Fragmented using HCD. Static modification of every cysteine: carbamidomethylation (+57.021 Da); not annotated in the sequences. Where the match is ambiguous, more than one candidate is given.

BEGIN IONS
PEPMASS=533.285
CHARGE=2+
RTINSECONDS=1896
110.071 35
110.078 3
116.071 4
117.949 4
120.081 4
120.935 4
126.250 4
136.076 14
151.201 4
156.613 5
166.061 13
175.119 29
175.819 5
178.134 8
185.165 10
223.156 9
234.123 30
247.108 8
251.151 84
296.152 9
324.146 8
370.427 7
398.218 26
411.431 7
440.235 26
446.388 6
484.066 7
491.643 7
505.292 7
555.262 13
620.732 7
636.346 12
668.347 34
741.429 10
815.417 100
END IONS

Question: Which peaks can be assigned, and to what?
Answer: 110.071 -> imm. H, 120.081 -> imm. F, 175.119 -> y1, 223.156 -> a2, 251.151 -> b2, 398.218 -> b3, 440.235 -> y3, 555.262 -> y4, 668.347 -> y5, 815.417 -> y6

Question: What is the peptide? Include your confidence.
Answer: LHFIDQHR (high, 99%)

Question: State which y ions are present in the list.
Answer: y1, y3, y4, y5 and y6.

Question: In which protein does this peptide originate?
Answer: Apoptosis-associated speck-like protein containing a CARD (PYCARD, Q9ULZ3), residues 112 to 119.

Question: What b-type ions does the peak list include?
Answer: b2 and b3.

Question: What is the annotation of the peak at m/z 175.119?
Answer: The ion observed at m/z 175.119 is y1. It represents the last residue (R), charge 1+.